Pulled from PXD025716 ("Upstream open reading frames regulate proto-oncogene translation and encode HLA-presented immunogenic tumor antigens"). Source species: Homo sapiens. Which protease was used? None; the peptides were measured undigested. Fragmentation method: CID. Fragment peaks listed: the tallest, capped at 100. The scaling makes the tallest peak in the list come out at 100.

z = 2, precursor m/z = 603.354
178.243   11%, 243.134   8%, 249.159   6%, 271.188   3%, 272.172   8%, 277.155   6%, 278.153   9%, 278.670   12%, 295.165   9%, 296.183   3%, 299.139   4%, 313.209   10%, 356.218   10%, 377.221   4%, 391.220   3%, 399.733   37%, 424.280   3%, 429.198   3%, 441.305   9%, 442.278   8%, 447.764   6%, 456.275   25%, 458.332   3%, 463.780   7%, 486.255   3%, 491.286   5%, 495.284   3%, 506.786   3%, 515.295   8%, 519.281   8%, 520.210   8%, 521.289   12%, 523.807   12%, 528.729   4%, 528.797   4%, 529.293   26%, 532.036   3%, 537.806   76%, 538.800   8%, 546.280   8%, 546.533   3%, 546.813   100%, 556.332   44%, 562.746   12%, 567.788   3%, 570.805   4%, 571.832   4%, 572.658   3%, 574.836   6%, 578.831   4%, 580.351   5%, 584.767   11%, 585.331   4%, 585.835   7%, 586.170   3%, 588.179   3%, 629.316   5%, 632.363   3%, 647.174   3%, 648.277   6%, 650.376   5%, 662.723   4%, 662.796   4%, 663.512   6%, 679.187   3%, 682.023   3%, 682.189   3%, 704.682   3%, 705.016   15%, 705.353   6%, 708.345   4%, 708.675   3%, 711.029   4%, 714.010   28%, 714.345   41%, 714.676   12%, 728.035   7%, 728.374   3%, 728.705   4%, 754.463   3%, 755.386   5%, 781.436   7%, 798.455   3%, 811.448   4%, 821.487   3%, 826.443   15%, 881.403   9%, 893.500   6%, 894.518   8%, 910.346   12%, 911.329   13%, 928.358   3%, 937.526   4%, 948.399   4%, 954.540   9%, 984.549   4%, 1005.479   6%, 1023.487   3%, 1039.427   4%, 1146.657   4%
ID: RRKDLELYI [0.99]
Modifications: none
Chemical formula: C54H92N16O15
Share of listed intensity explained: 36%
Cleavages seen: 6 of 8
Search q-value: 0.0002
Protein match: Focadhesin (FOCAD, Q5VW36)
Taxon: Homo sapiens
Observed mass: 1204.693 Da
Residues whose order the peaks leave open: L5-E6
What each peak is:
277.155,y2-H2O
278.670,b4^2
295.165,y2
296.183,b2-NH3
313.209,b2
356.218,internal LEL
391.220,b6-NH3^2
399.733,b6^2
424.280,b3-NH3
441.305,b3
447.764,b7-NH3^2
456.275,b7^2
486.255,internal KDLE
519.281,y4-H2O
528.797,b8-H2O^2
529.293,b8-NH3^2
537.806,b8^2
556.332,b4
632.363,y5-H2O
650.376,y5
781.436,b6-NH3
798.455,b6
893.500,y7
894.518,b7-NH3